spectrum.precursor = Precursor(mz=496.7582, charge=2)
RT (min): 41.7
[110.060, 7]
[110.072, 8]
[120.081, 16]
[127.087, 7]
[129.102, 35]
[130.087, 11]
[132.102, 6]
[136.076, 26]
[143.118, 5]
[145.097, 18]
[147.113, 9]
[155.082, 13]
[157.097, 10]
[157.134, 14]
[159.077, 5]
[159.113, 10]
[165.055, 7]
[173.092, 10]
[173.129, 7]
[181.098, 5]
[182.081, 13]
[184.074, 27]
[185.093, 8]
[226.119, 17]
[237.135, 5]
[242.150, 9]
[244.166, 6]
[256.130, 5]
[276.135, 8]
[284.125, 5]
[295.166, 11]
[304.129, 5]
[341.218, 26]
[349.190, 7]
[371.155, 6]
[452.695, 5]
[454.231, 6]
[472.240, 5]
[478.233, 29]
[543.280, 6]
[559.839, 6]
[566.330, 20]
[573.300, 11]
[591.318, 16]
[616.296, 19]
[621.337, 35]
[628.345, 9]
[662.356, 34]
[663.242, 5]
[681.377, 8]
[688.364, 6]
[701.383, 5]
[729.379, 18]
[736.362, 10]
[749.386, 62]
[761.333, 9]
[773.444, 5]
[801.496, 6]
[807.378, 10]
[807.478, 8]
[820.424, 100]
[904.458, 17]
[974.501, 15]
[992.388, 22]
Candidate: ATASAIEAMK (0.99)
Mods: none | Calculated mass: 991.5008 Da | Share of listed intensity explained: 40% | Protein match: TRIO and F-actin-binding protein (TRIOBP, Q9H2D6) | Residues: 2154-2163 | Precursor neutral mass: 991.502 Da | Residues the ladder does not order: A1-T2, A8-M9
Ion assignments: 147.113 = y1, 349.190 = y3, 478.233 = y4, 591.318 = y5, 662.356 = y6, 749.386 = y7, 820.424 = y8, 173.092 = b2, 129.102 = y1-18, 130.087 = y1-17, 155.082 = b2-18, 226.119 = b3-18, 145.097 = a2

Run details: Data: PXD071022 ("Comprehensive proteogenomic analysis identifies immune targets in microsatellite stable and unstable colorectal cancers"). The sample material stems from Homo sapiens. Sample conditions: material: primary tumor tissue (colon); clinical group: colorectal adenocarcinoma; extract: HLA class I peptides (W6/32 immunoprecipitation). The experiment did not involve protease digestion of the sample. Note that the instrument was Orbitrap Ascend.